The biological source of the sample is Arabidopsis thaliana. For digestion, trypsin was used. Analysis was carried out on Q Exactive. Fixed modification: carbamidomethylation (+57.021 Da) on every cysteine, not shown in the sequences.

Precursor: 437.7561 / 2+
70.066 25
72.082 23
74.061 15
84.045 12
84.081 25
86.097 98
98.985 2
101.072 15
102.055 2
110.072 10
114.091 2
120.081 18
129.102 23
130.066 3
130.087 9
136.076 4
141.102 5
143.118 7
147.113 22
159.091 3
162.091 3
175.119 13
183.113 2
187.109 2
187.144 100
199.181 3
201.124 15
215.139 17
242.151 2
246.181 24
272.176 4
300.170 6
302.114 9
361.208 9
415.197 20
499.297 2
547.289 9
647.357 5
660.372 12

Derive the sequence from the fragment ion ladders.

The neutral mass of the precursor (m/z 437.7561, 2+) is 873.498 Da.

y series read C-terminus first; origin at water plus a proton (19.018):
y1 147.113: +128.095 = K
y2 246.181: +99.068 = V
y3 361.208: +115.027 = D
y4 547.289: +186.081 = W
y5 660.372: +113.083 = L/I
Final y -> MH+: 214.13 = a gap that may be L/I + T (this step gives no order)

What the steps support is {214.13}LWDVK; they leave the rest open. L = Leu or Ile.

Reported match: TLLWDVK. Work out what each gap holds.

- TL: calculated 214.132, observed 214.13
Peptide mass: 873.496 Da (calculated).

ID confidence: 99%
Peak identities: 72.08: immonium V | 74.06: a1 | 84.08: immonium K-NH3 | 86.10: immonium L/I | 129.10: y1-H2O | 130.09: y1-NH3 | 147.11: y1 | 159.09: immonium W | 187.14: a2 | 215.14: b2 | 246.18: y2 | 272.18: int LW-CO | 300.17: int LW | 302.11: int WD | 361.21: y3 | 415.20: int LWD | 547.29: y4 | 660.37: y5